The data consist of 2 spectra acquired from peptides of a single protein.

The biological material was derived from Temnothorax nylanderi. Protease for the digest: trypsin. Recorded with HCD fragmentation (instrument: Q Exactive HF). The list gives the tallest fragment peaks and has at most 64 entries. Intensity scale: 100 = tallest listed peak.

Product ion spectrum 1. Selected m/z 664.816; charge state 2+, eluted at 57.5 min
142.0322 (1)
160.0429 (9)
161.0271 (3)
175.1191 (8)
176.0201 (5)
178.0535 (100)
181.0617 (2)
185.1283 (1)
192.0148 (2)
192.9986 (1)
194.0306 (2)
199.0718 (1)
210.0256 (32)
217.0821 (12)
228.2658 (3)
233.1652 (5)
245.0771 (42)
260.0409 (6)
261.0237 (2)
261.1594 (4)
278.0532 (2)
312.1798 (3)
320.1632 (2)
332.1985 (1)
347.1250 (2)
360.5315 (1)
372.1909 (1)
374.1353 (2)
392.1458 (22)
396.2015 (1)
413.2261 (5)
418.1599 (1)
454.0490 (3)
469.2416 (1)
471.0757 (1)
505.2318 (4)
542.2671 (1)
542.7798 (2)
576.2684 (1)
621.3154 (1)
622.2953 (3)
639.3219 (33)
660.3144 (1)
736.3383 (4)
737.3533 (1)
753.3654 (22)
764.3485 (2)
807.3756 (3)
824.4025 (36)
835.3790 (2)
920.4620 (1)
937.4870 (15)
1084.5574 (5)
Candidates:
  DEFLANPETHR - secure, 99%
What each peak is: y1 at 175.1191 | LA internal at 185.1283 | a2 at 217.0821 | FL-CO internal at 233.1652 | b2 at 245.0771 | FL internal at 261.1594 | y2 at 312.1798 | y5 2+ at 320.1632 | FLA internal at 332.1985 | b3-H2O at 374.1353 | b3 at 392.1458 | y3-NH3 at 396.2015 | y3 at 413.2261 | y8 2+ at 469.2416 | b4 at 505.2318 | y4 at 542.2671 | y9 2+ at 542.7798 | b5 at 576.2684 | y5-H2O at 621.3154 | y5-NH3 at 622.2953 | y5 at 639.3219 | y6-NH3 at 736.3383 | y6 at 753.3654 | y7-NH3 at 807.3756 | y7 at 824.4025 | y8-NH3 at 920.4620 | y8 at 937.4870 | y9 at 1084.5574

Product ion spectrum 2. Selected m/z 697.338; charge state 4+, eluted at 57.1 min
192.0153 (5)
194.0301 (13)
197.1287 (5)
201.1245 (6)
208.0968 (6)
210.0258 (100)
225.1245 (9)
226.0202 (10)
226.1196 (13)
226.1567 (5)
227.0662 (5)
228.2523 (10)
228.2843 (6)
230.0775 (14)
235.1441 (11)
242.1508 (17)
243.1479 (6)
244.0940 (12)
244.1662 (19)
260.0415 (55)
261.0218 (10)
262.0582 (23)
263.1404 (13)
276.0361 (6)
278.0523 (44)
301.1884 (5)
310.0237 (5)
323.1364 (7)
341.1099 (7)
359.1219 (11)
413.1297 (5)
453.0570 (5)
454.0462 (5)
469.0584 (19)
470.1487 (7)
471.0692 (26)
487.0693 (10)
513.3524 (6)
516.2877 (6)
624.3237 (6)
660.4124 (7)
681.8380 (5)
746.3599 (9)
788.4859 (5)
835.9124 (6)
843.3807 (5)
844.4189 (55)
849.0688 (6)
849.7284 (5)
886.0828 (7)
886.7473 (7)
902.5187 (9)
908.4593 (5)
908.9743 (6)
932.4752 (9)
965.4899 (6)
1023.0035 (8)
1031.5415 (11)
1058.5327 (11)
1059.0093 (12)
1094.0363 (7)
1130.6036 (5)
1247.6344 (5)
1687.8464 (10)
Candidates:
  LQDNEAADNKPVEDSEENQFRLPK - secure, 99%
What each peak is: b2-NH3 at 225.1245 | y2-H2O at 226.1567 | b2 at 242.1508 | y2 at 244.1662 | DNE-H2O internal at 341.1099 | DNE internal at 359.1219 | y4 at 513.3524 | y8 2+ at 516.2877 | y10 2+ at 624.3237 | y11 2+ at 681.8380 | y12 2+ at 746.3599 | y6 at 788.4859 | y14-NH3 2+ at 835.9124 | y14 2+ at 844.4189 | y22 3+ at 849.0688 | y7 at 902.5187 | y15 2+ at 908.4593 | y16 2+ at 965.4899 | y17 2+ at 1023.0035 | y18 2+ at 1058.5327 | y19 2+ at 1094.0363 | y10 at 1247.6344 | y14 at 1687.8464

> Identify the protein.
Aminopeptidase N (DBV15_03903, A0A4S2KPJ3, Temnothorax longispinosus).